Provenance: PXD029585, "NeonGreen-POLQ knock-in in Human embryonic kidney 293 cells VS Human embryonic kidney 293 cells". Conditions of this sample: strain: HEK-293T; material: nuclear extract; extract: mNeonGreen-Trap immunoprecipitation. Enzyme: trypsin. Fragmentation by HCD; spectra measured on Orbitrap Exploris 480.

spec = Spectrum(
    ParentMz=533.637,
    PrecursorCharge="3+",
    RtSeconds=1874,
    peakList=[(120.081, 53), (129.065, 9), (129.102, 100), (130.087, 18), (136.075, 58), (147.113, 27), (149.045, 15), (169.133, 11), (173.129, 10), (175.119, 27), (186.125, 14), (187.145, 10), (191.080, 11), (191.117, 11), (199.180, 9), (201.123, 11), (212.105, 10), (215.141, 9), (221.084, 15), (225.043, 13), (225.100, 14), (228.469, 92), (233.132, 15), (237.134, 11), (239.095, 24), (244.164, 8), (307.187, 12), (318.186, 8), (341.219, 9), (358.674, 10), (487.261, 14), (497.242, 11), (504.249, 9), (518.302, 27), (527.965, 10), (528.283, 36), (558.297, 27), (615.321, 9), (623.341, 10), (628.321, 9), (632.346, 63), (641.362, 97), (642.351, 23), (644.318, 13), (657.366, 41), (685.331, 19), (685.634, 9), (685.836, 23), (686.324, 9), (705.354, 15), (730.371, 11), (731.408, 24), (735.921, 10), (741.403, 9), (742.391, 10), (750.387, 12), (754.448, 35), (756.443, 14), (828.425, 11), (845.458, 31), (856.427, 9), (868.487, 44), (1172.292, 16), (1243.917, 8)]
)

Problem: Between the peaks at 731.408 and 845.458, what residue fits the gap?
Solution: The gap equals 114.050 and corresponds to asparagine (N), which has a residue mass of 114.043.

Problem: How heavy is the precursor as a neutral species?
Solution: Taking the proton mass 1.00728 off the m/z and then multiplying by 3 gives 1597.889 Da.

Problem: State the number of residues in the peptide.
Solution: Length: 13 residues.

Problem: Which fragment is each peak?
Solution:
mz,ion
129.10,y1-H2O
641.36,b5
632.35,y5
868.49,b7
528.28,b4
754.45,b6
845.46,y7
147.11,y1
518.30,y4
731.41,y6
130.09,y1-NH3
828.43,y7-NH3
191.12,b3-H2O^2+
623.34,b5-H2O
527.97,precursor-NH3^3+
341.22,LIN internal
615.32,y5-NH3

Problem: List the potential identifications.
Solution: LREELINVNSQRK
How sure: secure
Lower-ranked matches: -

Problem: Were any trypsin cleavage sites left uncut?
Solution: Yes; the enzyme missed 2, after R2 and R12.